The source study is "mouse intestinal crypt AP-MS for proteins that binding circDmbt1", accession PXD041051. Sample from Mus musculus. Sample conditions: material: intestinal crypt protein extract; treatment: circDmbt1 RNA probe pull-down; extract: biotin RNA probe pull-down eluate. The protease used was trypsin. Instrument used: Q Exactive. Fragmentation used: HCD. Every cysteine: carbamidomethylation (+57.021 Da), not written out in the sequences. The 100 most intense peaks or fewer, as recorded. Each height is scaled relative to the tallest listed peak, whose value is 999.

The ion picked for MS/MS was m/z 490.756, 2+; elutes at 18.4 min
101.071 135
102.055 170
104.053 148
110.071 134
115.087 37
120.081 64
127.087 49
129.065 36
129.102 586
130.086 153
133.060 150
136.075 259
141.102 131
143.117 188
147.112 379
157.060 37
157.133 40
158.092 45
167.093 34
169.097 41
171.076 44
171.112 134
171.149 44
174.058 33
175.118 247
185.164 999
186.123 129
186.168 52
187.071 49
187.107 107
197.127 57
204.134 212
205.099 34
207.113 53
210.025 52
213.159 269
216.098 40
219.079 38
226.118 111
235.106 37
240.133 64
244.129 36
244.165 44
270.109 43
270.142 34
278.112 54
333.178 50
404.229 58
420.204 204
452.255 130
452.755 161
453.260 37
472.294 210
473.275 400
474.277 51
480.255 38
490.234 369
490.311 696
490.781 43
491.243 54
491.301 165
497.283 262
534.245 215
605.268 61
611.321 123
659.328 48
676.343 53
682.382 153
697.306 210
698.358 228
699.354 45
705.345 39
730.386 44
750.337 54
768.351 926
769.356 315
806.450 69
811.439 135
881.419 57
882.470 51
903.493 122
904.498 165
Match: VIAYNSEGK
Posterior probability: 0.99
Formula: C43H69N11O15 | Calculated mass: 979.4975 Da | Cleavages seen: 8 of 8 | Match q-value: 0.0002 | Taxon: Mus musculus | Neutral mass: 979.497 Da
Peaks accounted for: [(147.112, "y1"), (204.134, "y2"), (333.178, "y3"), (420.204, "y4"), (534.245, "y5"), (697.306, "y6"), (768.351, "y7"), (881.419, "y8"), (213.159, "b2"), (129.102, "y1-H2O"), (130.086, "y1-NH3"), (186.123, "y2-H2O"), (187.107, "y2-NH3"), (750.337, "y7-H2O"), (185.164, "a2"), (187.071, "int EG"), (207.113, "int AY-CO"), (235.106, "int AY"), (278.112, "int YN"), (102.055, "imm E"), (136.075, "imm Y"), (186.168, "a2 isotope"), (769.356, "y7 isotope")]